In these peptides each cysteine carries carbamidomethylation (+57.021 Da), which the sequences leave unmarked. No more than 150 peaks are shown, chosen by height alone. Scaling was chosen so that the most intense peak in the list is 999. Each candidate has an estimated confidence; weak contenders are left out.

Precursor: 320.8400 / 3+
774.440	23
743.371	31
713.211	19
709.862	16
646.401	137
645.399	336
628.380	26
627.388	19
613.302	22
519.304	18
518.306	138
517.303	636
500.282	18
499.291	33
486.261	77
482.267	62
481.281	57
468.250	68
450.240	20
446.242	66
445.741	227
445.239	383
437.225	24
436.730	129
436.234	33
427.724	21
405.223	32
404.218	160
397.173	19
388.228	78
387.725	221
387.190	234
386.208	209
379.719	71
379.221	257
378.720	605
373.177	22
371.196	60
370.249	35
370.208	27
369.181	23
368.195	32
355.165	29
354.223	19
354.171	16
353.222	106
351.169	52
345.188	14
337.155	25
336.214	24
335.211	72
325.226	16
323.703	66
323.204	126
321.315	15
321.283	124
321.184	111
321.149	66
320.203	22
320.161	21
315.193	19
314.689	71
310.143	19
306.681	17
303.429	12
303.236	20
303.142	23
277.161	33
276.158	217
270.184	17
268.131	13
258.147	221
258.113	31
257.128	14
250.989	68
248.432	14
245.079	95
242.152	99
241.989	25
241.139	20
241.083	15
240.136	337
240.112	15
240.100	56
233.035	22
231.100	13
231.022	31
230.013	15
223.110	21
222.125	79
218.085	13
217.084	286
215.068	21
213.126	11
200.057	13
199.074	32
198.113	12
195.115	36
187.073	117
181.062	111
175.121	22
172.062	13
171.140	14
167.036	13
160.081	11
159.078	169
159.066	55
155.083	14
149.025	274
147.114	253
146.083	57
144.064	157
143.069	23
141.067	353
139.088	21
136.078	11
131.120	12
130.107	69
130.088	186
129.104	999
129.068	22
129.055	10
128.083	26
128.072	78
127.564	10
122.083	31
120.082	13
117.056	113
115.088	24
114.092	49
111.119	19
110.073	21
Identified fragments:
  147.114 y(1)+
  276.158 y(2)+
  404.218 y(3)+
  517.303 y(4)+
  645.399 y(5)+
  323.204 y(5)++
  774.440 y(6)+
  387.725 y(6)++
  445.239 y(7)++
  187.073 b(2)+
  129.104 y(1)-H2O+
  130.088 y(1)-NH3+
  258.147 y(2)-H2O+
  386.208 y(3)-H2O+
  387.190 y(3)-NH3+
  499.291 y(4)-H2O+
  500.282 y(4)-NH3+
  627.388 y(5)-H2O+
  314.689 y(5)-NH3++
  378.720 y(6)-H2O++
  436.234 y(7)-H2O++
  436.730 y(7)-NH3++
  159.078 a(2)+
  217.084 int. DE-CO
  240.100 int. QE-H2O
  242.152 int. LQ
  245.079 int. DE
  258.113 int. QE
  355.165 int. DEK-H2O
  370.249 int. KLQ
  371.196 int. LQE
  373.177 int. DEK
  486.261 int. DEKL
  130.107 y(1)-H2O+ M+1
  160.081 a(2)+ M+1
  218.085 int. DE-CO M+1
  277.161 y(2)+ M+1
  315.193 y(5)-NH3++ M+1
  323.703 y(5)++ M+1
  379.221 y(6)-H2O++ M+1
  379.719 y(6)-H2O++ M+2
  388.228 y(6)++ M+1
  405.223 y(3)+ M+1
  445.741 y(7)++ M+1
  446.242 y(7)++ M+2
  518.306 y(4)+ M+1
  646.401 y(5)+ M+1
Best candidate: ADEKLQEK
Certainty: very high
Molecular formula: C40H69N11O16 | Matched intensity: 67% | Backbone bonds with an ion: 7 of 7 | Protein match: CYFIP-related Rac1 interactor B (CYRIB, Q9NUQ9) | Residues: 71-78 | Observed mass: 959.498 Da

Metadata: Source organism: Homo sapiens. For these spectra the fragmentation method was HCD.